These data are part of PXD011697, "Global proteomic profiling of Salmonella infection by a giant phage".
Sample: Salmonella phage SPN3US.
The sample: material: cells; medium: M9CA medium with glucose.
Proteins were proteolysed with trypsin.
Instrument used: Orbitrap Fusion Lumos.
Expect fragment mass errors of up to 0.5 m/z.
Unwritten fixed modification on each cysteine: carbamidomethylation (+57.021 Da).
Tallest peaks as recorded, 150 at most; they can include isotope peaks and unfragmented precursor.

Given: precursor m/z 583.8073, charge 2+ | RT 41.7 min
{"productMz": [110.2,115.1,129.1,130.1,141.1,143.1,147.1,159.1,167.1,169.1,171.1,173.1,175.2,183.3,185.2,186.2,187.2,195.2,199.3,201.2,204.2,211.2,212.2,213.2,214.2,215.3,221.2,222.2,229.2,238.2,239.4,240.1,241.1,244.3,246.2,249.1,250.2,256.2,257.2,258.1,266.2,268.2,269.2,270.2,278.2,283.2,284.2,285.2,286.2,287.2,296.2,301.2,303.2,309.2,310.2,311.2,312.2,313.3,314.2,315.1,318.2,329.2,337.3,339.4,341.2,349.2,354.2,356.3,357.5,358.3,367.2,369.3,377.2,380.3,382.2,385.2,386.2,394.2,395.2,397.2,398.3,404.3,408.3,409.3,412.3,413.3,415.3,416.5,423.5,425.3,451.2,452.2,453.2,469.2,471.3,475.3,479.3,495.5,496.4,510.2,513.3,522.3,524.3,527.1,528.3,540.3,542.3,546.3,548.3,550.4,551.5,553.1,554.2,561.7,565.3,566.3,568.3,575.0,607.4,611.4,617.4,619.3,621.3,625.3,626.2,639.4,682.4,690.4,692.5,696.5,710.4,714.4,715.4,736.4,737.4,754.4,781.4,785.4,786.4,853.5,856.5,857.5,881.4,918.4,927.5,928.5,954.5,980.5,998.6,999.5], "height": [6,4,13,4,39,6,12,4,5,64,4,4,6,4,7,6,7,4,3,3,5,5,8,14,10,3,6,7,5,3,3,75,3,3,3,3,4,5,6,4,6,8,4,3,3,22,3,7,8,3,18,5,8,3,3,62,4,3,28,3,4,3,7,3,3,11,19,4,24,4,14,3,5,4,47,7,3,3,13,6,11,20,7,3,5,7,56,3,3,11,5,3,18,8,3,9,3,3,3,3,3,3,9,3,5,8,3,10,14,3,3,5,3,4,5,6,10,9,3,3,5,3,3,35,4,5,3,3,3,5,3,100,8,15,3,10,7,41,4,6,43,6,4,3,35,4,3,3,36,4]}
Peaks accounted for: y1+ +K at 147.1, y2+ +G at 204.2, y3+ +N at 318.2, y4+ +P at 415.3, y6+ +PL at 625.3, y7+ +E at 754.4, y9+ +TV at 954.5, b2+ +(+26.02)-EG at 213.2, b3+ +T at 314.2, b4+ +V at 413.3, b5+ +E at 542.3, b6+ +P at 639.4, y1-H2O+ at 129.1, y4-NH3+ at 398.3, y7-H2O+ at 736.4, b3-H2O+ at 296.2, b4-H2O+ at 395.2, b5-H2O+ at 524.3, b6-H2O+ at 621.3, a2+ at 185.2, a3+ at 286.2, precursor-H2O++ at 575.0, y4+ iso1 at 416.5, y6+ iso1 at 626.2
What it could be:
- (+26.02)-EGTVEPLPNGK	80%
- another sequence or form	20%
Precursor neutral mass: 1165.600 Da